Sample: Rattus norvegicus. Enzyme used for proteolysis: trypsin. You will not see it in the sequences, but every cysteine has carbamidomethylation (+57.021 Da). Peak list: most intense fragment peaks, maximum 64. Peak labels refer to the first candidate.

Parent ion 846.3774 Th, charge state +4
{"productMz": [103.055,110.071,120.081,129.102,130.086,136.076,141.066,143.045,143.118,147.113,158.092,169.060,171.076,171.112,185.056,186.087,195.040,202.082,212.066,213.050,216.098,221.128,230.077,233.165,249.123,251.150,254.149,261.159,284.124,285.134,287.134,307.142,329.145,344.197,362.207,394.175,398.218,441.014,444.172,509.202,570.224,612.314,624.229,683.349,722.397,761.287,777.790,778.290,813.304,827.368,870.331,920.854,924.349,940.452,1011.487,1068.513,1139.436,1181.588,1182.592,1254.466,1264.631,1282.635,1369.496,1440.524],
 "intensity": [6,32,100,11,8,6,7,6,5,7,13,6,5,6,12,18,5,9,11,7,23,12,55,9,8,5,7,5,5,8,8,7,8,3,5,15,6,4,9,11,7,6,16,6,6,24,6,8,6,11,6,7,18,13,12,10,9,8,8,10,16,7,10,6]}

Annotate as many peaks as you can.
- y(1), 147.113
- y(2), 307.142
- y(3), 394.175
- y(4), 509.202
- y(5), 624.229
- y(6), 761.287
- y(7), 924.349
- y(9), 1139.436
- y(9)++, 570.224
- y(10), 1254.466
- y(11), 1369.496
- y(12), 1440.524
- y(13)++, 777.790
- y(14)++, 813.304
- y(15)++, 870.331
- y(16)++, 920.854
- b(2), 230.077
- b(3), 329.145
- b(4), 444.172
- b(7), 827.368
- b(8), 940.452
- b(9), 1011.487
- b(10), 1068.513
- b(11), 1181.588
- b(12), 1282.635
- y(1)-H2O, 129.102
- y(1)-NH3, 130.086
- b(2)-H2O, 212.066
- b(2)-NH3, 213.050
- b(12)-H2O, 1264.631
- a(2), 202.082
- int GL-CO, 143.118
- int NA-CO, 158.092
- int GL, 171.112
- int NA, 186.087
- int TN, 216.098
- int TF-CO, 221.128
- int FL-CO, 233.165
- int TF, 249.123
- int HL, 251.150
- int FL, 261.159
- int FH, 285.134
- int TNA, 287.134
- int LTF-H2O, 344.197
- int LTF, 362.207
- int FHL, 398.218
- imm. H, 110.071
- imm. F, 120.081
- imm. Y, 136.076
- y(13)++ M+1, 778.290
- b(11) M+1, 1182.592

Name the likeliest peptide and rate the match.
DNVDVFHLAGLTFLTNANADDSQYHDDSCK
Probability correct: 0.99